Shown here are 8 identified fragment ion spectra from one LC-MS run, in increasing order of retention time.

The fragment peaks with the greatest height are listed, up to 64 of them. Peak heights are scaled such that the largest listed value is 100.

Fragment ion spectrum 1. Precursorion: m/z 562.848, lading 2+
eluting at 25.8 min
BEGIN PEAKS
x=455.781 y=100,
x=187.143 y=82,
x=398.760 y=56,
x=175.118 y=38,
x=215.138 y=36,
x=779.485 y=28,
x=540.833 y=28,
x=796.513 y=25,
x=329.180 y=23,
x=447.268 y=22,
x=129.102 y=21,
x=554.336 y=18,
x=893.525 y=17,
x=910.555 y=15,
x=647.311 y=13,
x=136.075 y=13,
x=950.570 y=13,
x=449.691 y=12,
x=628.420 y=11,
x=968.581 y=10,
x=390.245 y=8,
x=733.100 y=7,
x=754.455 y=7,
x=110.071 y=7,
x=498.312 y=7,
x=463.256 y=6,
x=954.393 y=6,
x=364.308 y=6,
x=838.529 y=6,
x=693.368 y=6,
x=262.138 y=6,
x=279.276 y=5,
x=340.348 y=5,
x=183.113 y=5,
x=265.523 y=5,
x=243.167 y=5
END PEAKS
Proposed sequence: TINPALALRR (confidence 0.90)
Modifications: none | Chemical formula: C49H89N17O13 | Theoretical neutral mass: 1123.6826 Da | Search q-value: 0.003 | Taxon: Mycolicibacterium smegmatis
Explained peaks: 175.118 y(1); 187.143 a(2); 215.138 b(2); 329.180 b(3); 390.245 y(7)-NH3++; 398.760 y(7)++; 447.268 y(8)-NH3++; 455.781 y(8)++; 498.312 y(4)-NH3; 554.336 precursor-NH3++; 628.420 y(5); 779.485 y(7)-NH3; 796.513 y(7); 893.525 y(8)-NH3; 910.555 y(8); 950.570 b(9)

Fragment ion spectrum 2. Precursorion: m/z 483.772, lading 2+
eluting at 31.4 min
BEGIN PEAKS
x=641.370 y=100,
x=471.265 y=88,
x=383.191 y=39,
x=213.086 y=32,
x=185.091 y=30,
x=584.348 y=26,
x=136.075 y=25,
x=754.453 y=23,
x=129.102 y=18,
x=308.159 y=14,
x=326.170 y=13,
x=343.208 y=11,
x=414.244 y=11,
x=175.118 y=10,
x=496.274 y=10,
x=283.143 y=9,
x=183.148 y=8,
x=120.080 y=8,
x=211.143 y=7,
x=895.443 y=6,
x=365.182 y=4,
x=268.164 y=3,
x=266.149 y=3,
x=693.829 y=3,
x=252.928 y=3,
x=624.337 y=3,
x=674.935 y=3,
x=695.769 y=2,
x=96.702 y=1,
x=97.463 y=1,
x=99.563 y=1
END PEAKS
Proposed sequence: DPLGIGAPAR (confidence 0.99)
Modifications: none | Chemical formula: C42H71N13O13 | Theoretical neutral mass: 965.5294 Da | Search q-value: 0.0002 | Taxon: Mycolicibacterium smegmatis
Explained peaks: 175.118 y(1); 183.148 PL-CO internal; 185.091 a(2); 211.143 PL internal; 213.086 b(2); 268.164 PLG internal; 308.159 b(3)-H2O; 326.170 b(3); 343.208 y(3); 365.182 b(4)-H2O; 383.191 b(4); 414.244 y(4); 471.265 y(5); 496.274 b(5); 584.348 y(6); 624.337 b(7); 641.370 y(7); 754.453 y(8)

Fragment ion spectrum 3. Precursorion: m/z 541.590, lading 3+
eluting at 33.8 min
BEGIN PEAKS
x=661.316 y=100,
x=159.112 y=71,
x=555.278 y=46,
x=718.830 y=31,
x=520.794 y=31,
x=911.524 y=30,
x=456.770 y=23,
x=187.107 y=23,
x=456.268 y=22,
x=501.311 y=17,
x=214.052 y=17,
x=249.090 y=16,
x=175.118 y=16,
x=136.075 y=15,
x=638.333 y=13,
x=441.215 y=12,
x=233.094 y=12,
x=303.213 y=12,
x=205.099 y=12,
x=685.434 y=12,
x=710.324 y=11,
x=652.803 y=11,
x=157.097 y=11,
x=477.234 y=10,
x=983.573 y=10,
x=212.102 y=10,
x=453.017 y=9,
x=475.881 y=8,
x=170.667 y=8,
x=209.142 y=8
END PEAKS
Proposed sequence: SVDPDGVFASDMARR (confidence 0.90)
Modifications: none | Chemical formula: C67H107N21O24S | Theoretical neutral mass: 1621.7519 Da | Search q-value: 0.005 | Taxon: Mycolicibacterium smegmatis
Explained peaks: 157.097 GV internal; 159.112 a(2); 175.118 y(1); 187.107 b(2); 441.215 y(12)+++; 477.234 y(8)++; 555.278 y(10)++; 652.803 y(12)-NH3++; 661.316 y(12)++; 710.324 y(13)-NH3++; 718.830 y(13)++

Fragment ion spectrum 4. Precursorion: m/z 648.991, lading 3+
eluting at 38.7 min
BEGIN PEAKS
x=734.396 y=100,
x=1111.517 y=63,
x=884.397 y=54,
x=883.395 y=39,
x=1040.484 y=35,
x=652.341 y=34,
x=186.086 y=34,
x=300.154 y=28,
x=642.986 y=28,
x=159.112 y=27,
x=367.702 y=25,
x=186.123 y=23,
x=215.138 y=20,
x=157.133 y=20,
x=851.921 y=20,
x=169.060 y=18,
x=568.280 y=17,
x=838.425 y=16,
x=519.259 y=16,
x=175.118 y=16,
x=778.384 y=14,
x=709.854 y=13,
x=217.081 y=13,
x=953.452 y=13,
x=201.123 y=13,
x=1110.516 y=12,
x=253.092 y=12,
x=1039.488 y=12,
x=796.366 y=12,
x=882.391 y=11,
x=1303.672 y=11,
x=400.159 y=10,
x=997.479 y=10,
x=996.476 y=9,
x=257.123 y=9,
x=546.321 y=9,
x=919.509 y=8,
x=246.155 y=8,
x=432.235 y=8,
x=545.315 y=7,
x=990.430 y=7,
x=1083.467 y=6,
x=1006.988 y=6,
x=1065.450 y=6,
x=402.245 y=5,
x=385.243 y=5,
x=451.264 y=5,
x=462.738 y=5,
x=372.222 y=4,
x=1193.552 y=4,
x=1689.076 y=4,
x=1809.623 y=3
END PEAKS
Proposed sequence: EIFHDPESAGKPWYLR (confidence 0.99)
Modifications: none | Chemical formula: C91H129N23O25 | Theoretical neutral mass: 1943.9530 Da | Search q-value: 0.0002
Explained peaks: 175.118 y(1); 215.138 a(2); 367.702 y(5)++; 400.159 FHD internal; 451.264 y(3); 519.259 y(13)+++; 568.280 y(14)+++; 642.986 precursor-H2O+++; 652.341 y(11)++; 709.854 y(12)++; 734.396 y(5); 778.384 y(13)++; 851.921 y(14)++; 919.509 y(7); 1065.450 b(10)-H2O; 1083.467 b(10); 1193.552 b(11)-H2O; 1303.672 y(11)
Probable co-eluting peptide: GQASDYELWAR (2+, m/z 648.30): 186.086 b(2); 246.155 y(2); 257.123 b(3); 432.235 y(3); 545.315 y(4); 1110.516 y(9)

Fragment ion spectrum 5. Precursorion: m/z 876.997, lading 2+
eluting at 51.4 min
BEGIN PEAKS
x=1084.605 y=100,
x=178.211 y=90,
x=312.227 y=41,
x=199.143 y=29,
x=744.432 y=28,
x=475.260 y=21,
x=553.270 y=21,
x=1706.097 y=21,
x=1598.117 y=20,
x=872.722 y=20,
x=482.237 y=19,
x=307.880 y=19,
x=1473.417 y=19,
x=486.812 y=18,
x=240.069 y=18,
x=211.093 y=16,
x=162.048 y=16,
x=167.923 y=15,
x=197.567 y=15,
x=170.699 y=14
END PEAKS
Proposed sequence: VVLLDEPTAALGVAQTR (confidence 0.90)
Modifications: none | Chemical formula: C77H133N21O25 | Theoretical neutral mass: 1751.9781 Da | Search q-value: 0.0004 | Taxon: Mycolicibacterium smegmatis
Explained peaks: 199.143 b(2); 312.227 b(3); 475.260 y(4); 744.432 y(7); 1084.605 y(11)

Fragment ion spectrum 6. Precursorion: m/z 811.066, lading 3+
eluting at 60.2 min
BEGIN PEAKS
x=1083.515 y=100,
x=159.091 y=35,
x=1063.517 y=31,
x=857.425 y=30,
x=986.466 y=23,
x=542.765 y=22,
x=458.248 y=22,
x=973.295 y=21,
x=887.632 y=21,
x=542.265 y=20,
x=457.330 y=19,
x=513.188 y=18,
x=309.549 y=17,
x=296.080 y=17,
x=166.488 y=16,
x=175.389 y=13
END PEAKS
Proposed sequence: KLC[Carbamidomethyl]DQFVTAWVPEDGGGIPWR (confidence 0.90)
Modifications: carbamidomethylation on C3 | Chemical formula: C111H163N29O31S | Theoretical neutral mass: 2430.1791 Da | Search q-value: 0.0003 | Taxon: Mycolicibacterium smegmatis
Explained peaks: 159.091 imm(W); 458.248 y(3); 513.188 PEDGGG internal; 542.265 y(10)++; 542.765 y(10)++ M+1; 857.425 y(8); 986.466 y(9); 1063.517 b(9); 1083.515 y(10)

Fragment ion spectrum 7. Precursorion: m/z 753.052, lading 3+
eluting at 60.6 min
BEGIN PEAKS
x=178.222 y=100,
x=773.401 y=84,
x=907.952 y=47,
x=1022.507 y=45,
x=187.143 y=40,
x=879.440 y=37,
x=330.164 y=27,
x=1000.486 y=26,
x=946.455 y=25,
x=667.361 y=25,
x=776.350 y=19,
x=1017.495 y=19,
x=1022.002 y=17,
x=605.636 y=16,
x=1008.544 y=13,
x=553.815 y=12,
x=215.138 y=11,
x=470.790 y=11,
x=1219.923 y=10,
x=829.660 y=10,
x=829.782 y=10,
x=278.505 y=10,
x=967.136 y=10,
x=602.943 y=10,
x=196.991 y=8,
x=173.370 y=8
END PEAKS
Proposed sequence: TIDLGPDPDGEGDLFATLVRR (confidence 0.90)
Modifications: none | Chemical formula: C98H157N27O34 | Theoretical neutral mass: 2256.1386 Da | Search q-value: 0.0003
Explained peaks: 187.143 a(2); 215.138 b(2); 330.164 b(3); 667.361 y(12)++; 773.401 y(14)++; 879.440 y(16)++; 907.952 y(17)++; 1022.002 y(19)++

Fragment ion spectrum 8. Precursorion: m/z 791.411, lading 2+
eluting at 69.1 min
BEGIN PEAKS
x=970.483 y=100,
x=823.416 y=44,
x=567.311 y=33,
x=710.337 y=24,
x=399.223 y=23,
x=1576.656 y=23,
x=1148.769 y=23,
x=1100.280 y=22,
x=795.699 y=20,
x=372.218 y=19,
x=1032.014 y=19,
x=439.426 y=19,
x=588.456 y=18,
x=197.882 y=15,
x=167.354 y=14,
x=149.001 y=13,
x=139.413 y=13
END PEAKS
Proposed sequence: LGLDNVFLEFDTAK (confidence 0.90)
Modifications: none | Chemical formula: C73H112N16O23 | Theoretical neutral mass: 1580.8086 Da | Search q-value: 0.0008 | Taxon: Mycolicibacterium smegmatis
Explained peaks: 399.223 b(4); 710.337 y(6); 823.416 y(7); 970.483 y(8)

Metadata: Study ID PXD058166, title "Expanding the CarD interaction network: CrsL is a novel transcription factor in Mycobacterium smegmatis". The sample was obtained from Mycolicibacterium smegmatis. The sample: material: cells; genotype: wild type (untagged); time: stationary phase (24 h); medium: Middlebrook 7H9 with 0.2% glycerol and 0.05% Tween 80; extract: anti-FLAG immunoprecipitation eluate. The proteins underwent trypsin digestion. Mass spectrometer Orbitrap Fusion Lumos, fragmentation HCD.